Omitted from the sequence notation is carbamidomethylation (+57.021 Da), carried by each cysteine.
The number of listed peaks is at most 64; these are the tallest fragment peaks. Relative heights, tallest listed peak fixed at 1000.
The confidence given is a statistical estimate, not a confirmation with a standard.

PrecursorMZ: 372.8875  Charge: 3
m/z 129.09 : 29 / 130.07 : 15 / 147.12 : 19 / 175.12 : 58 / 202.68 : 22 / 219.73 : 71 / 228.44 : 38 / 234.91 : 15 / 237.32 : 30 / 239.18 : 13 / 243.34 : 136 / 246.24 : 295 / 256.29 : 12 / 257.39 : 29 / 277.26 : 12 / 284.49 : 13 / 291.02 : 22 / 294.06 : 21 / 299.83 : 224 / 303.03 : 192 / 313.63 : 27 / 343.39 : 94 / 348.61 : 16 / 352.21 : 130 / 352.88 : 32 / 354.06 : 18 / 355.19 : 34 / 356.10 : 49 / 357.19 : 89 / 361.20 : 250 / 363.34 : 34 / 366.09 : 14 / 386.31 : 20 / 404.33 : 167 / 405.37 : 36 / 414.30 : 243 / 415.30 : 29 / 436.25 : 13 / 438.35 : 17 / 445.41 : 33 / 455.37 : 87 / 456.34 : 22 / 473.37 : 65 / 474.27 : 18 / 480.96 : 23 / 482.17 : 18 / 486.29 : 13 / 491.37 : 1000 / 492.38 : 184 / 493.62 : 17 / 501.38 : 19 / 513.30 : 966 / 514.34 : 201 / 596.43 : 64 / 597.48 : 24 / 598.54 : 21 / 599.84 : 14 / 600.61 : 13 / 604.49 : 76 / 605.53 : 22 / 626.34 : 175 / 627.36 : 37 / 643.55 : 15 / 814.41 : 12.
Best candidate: ARGEVISTKR, 99%
Calculated mass: 1115.6411 Da | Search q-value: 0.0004 | Neutral mass: 1115.641 Da | Order not shown by the fragments: A1-R2, G3-E4, T8-K9
Annotated peaks: 175.12 -> y1, 404.33 -> y3, 491.37 -> y4, 246.24 -> y4^2, 604.49 -> y5, 352.21 -> y6^2, 445.41 -> y8^2, 414.30 -> b4, 513.30 -> b5, 626.34 -> b6, 357.19 -> b7^2, 473.37 -> y4-18, 303.03 -> y5^2 or y2, 343.39 -> y6-18^2 or y9-18^3, 405.37 -> y3 iso1, 415.30 -> b4 iso1, 474.27 -> y4-18 iso1, 492.38 -> y4 iso1, 514.34 -> b5 iso1, 605.53 -> y5 iso1, 627.36 -> b6 iso1

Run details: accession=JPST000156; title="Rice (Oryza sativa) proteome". Origin (species): Oryza sativa. The sample: material: undifferentiated cultured cells; extract: tryptic digest. The digesting enzyme was trypsin. Which instrument? LTQ Orbitrap. Fragment m/z values are accurate only to about 0.5.